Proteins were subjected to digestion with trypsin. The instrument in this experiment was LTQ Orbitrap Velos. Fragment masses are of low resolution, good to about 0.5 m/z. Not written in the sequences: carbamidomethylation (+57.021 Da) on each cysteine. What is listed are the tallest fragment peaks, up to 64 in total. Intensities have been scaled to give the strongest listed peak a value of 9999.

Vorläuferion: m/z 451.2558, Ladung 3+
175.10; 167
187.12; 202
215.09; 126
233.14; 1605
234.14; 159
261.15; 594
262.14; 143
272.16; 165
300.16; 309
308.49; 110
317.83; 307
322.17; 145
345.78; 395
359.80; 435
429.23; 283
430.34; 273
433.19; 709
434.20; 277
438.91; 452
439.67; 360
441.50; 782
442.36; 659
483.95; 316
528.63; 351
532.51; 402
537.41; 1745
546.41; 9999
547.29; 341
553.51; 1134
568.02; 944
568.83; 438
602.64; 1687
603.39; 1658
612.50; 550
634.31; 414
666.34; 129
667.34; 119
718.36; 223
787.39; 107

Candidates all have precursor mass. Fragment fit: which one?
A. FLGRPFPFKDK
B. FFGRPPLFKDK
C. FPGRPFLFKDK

A
Matched b and y ion counts: 11 for A, 4 for B and 4 for C.

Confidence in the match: secure, 99%
Assigned peaks:
  546.41 y9++
  602.64 y10++
  233.14 a2+
  261.15 b2+
  359.80 b6++
  634.31 y5+
  300.16 b3-H2O+
  317.83 y5++
  718.36 b6+